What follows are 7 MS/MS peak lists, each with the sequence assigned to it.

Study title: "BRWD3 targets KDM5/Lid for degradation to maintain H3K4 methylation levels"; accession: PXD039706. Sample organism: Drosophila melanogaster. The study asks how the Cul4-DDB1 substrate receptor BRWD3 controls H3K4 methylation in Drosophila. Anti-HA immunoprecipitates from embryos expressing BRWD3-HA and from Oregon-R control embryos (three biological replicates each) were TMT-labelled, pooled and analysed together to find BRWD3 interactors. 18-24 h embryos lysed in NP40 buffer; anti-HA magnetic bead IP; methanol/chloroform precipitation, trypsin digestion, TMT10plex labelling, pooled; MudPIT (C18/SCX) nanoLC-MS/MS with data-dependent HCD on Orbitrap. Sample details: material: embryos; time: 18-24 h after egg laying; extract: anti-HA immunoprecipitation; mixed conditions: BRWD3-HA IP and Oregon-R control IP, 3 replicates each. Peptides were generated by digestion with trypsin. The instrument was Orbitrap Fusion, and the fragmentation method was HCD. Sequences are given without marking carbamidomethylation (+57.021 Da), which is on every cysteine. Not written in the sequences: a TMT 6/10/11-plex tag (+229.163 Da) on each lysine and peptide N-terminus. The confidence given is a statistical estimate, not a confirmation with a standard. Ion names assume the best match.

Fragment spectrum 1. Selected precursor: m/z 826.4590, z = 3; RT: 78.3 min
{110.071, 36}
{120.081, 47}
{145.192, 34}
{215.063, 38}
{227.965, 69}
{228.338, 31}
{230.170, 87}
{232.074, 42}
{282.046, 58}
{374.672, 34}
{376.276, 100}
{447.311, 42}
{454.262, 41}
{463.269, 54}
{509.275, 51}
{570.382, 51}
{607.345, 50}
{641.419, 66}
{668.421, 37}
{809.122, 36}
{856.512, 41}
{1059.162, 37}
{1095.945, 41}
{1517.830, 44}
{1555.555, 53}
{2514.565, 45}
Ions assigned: intact tag 230.170; y1 376.276; y2 447.311; b4 570.382; y3 607.345; b5 641.419; b7 856.512
Best hit: VIGAASQCALATSQLVACAK, 90%
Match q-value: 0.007

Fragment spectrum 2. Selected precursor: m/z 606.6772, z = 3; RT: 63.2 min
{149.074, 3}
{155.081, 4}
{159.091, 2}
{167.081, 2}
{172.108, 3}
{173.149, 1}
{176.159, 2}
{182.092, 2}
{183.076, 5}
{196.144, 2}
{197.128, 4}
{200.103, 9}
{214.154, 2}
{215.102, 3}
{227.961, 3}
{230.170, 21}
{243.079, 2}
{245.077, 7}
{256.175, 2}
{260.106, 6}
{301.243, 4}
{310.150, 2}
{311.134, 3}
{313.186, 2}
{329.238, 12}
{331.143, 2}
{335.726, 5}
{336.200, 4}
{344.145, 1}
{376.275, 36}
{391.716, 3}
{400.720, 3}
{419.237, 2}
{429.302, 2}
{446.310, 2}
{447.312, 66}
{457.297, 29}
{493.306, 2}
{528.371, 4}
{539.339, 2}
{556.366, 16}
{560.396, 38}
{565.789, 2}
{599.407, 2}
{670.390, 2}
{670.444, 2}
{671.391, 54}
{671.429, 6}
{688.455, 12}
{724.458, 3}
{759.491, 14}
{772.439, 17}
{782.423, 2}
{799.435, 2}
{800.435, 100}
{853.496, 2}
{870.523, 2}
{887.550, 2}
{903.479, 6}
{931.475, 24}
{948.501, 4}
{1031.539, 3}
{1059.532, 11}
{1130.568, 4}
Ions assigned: int(QA-28) 172.108; int(QA) 200.103; int(VD) 215.102; intact tag 230.170; int(DE) 245.077; int(MQ) 260.106; a1 301.243; int(AQL) 313.186; b1 329.238; int(MQA) 331.143; int(VDE) 344.145; y1 376.275; a2 429.302; y2 447.312; b2 457.297; a3 528.371; b3-17 539.339; b3 556.366; y3 560.396; y4-18 670.444; b4 671.391; y4-17 671.429; y4 688.455; y5 759.491; a5 772.439; b5-18 782.423; b5 800.435; y6-17 870.523; y6 887.550; a6 903.479; b6 931.475; a7 1031.539; b7 1059.532; b8 1130.568
Best hit: VQVDEMQAQLAK, 99%
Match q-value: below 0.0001

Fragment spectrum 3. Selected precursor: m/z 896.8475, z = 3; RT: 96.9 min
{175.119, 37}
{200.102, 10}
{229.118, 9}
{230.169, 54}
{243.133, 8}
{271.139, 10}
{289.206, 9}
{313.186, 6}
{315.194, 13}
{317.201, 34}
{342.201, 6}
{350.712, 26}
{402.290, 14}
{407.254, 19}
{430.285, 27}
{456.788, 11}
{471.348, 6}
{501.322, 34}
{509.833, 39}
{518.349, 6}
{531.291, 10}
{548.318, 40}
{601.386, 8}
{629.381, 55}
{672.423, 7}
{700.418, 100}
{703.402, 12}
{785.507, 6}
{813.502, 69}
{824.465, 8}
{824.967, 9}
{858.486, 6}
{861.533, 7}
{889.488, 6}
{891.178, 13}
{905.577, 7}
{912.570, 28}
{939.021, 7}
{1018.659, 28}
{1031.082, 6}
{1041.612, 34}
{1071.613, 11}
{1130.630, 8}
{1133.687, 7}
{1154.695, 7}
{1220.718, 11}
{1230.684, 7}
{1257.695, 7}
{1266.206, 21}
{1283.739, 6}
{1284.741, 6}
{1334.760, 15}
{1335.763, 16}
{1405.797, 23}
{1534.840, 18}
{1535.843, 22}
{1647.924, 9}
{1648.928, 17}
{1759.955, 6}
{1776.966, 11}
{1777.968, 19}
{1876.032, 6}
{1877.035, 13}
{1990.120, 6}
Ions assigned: y1 175.119; int(AQ) 200.102; int(VE) 229.118; intact tag 230.169; int(EL) 243.133; int(AQA) 271.139; a1 289.206; int(IAQ) 313.186; b1 317.201; int(LVE) 342.201; a2 402.290; b2 430.285; int(LK) 471.348; b3 501.322; y6^2+ 509.833; y4-17 531.291; y4 548.318; a4 601.386; b4 629.381; a5 672.423; b5 700.418; y10^2+ 703.402; a6 785.507; b6 813.502; y12^2+ 824.465; y12^2+ 13C 824.967; parent-17^3+ 891.178; y5 905.577; b7 912.570; y6 1018.659; b8 1041.612; y7 1133.687; b9 1154.695; y8 1220.718; b10 1283.739; b10 13C 1284.741; y9 1334.760; y9 13C 1335.763; y10 1405.797; y11 1534.840; y11 13C 1535.843; y12 1647.924; y12 13C 1648.928; y13 1776.966; y13 13C 1777.968; y14 1876.032; y14 13C 1877.035
Best hit: SIAQALVELEANSDLKPYLR, 99%
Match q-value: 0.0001

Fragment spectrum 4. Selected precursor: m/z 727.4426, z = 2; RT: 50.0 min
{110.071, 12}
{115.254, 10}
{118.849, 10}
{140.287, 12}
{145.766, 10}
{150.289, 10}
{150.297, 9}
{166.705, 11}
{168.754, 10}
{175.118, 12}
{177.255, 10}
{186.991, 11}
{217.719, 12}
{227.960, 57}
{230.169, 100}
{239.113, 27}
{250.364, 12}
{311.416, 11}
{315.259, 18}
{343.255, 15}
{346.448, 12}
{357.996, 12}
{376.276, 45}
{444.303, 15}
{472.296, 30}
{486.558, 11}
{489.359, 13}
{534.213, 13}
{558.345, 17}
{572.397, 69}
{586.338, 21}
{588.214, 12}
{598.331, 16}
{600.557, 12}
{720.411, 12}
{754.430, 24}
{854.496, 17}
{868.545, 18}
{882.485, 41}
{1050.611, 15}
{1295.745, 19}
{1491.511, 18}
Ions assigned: intact tag 230.169; a1 315.259; b1 343.255; y1 376.276; a2 444.303; b2 472.296; a3 558.345; y3 572.397; b3 586.338; b5 754.430; a6 854.496; y6 868.545; b6 882.485
Best hit: LENPAQPVK, 98%
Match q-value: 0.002

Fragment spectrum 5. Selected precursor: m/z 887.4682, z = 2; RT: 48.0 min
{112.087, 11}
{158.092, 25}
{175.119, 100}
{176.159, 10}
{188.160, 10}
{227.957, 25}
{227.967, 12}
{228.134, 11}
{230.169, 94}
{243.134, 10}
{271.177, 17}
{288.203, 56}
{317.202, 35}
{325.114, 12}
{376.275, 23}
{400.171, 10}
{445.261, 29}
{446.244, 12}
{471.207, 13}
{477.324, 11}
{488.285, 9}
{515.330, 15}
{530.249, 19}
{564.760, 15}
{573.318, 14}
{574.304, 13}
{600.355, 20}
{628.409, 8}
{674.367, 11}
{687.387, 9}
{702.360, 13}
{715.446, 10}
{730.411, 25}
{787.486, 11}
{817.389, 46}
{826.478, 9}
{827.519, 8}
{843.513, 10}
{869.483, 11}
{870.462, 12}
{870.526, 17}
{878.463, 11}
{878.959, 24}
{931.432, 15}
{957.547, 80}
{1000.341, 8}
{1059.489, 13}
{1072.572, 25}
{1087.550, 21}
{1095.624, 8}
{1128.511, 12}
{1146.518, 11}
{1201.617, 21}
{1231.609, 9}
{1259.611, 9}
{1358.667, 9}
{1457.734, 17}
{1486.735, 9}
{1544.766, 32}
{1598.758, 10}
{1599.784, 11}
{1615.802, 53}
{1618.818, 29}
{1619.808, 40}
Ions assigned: immonium R-17 112.087; y1-17 158.092; y1 175.119; int(VQ) 228.134; intact tag 230.169; y2-17 271.177; y2 288.203; b1 317.202; b2 445.261; y4 515.330; b3 573.318; y5 628.409; a4 674.367; b4 702.360; y6 715.446; b5 817.389; y7-17 826.478; parent-18^2+ 878.463; parent-17^2+ 878.959; b6 931.432; y8 957.547; b7 1059.489; y9 1072.572; b8-18 1128.511; b8 1146.518; y10 1201.617; a9 1231.609; b9 1259.611; b10 1358.667; y12 1457.734; b11 1486.735
Best hit: SQQEDNQSIVQLR, 99%
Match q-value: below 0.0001

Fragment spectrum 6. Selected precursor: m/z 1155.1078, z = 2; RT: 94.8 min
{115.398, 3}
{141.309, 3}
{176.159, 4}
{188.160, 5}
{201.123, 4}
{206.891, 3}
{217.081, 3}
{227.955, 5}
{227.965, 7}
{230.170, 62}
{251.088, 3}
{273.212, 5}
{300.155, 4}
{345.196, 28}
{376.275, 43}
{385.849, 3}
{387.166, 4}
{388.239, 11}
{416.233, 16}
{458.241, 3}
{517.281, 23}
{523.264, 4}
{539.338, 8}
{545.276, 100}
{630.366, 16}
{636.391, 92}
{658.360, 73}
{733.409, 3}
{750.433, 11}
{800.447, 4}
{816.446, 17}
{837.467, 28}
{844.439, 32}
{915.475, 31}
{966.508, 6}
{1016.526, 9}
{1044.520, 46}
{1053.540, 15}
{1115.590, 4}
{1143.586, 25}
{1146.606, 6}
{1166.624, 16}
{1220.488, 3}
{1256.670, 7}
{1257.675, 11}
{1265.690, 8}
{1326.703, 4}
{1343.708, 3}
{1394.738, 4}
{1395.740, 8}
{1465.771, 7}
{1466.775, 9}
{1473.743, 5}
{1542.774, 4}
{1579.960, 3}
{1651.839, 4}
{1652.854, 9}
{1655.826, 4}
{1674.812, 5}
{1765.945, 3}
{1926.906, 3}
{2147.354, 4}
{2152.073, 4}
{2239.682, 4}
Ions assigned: int(LS) 201.123; int(SE) 217.081; intact tag 230.170; int(AEV) 300.155; b1 345.196; y1 376.275; int(WAE) 387.166; a2 388.239; b2 416.233; a3 517.281; y2 539.338; b3 545.276; a4 630.366; y3 636.391; b4 658.360; y4-17 733.409; y4 750.433; a5 816.446; y5 837.467; b5 844.439; b6 915.475; y6 966.508; a7 1016.526; b7 1044.520; y7 1053.540; a8 1115.590; b8 1143.586; y8 1166.624; b9 1256.670; y9 1265.690; b10 1343.708; y10 1394.738; y11 1465.771; y11 13C 1466.775; y12 1651.839
Best hit: DAELWAEVLSESNPYK, 99%
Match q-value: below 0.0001

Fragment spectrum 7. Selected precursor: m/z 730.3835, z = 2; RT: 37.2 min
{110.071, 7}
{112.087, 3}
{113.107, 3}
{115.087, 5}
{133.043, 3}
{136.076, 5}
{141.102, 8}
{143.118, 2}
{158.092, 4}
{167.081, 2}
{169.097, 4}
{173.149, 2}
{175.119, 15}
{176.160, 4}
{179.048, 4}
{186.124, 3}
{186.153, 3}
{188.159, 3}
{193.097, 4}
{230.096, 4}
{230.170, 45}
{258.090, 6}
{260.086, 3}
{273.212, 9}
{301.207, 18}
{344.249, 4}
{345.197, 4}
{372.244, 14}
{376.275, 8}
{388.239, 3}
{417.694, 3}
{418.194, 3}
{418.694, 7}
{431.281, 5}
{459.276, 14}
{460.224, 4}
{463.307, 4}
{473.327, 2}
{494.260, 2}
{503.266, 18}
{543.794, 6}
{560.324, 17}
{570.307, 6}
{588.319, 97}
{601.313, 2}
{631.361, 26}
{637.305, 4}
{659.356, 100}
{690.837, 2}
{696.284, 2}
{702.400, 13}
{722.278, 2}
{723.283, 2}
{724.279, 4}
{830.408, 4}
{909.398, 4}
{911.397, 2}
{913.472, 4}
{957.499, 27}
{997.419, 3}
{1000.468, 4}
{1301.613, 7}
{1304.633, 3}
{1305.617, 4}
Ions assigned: immonium R-17 112.087; y1-17 158.092; y1 175.119; intact tag 230.170; a1 273.212; b1 301.207; b2 388.239; b3 503.266; b6 830.408; y9 957.499
Best hit: ASDPETPTSVAR, 90%
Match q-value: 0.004